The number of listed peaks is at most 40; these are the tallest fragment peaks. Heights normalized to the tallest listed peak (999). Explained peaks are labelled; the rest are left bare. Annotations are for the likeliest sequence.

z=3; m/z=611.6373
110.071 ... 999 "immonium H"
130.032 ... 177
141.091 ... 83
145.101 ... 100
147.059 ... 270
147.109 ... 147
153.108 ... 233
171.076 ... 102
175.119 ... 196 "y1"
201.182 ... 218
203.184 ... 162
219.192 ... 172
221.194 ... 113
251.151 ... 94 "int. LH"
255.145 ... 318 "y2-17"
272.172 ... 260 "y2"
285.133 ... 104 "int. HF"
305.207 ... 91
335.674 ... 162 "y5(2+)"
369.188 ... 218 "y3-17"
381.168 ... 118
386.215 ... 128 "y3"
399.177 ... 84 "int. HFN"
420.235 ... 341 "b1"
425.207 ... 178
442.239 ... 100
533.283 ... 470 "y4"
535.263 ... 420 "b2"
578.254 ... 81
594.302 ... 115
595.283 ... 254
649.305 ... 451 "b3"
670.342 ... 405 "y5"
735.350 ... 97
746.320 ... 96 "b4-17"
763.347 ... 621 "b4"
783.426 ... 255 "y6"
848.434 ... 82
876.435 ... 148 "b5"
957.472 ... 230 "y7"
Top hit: [+304.2054]-DDNNLC[+71.0371]LHFNPR 90%
PTMs: an iTRAQ 8-plex tag on the N-terminus and propionamide on C6; Theoretical neutral mass: 1831.8942 Da; Precursor error: -2.3 ppm; Explained intensity: 67%; Bonds covered: 11 of 11; Precursor neutral mass: 1831.890 Da

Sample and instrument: Species: Capra hircus. Conditions of this sample: strain: Anhui white goat; material: ovary; itraq mix: prepubertal and pubertal ovaries. The protease here was trypsin. Mass spectrometer: Q Exactive HF.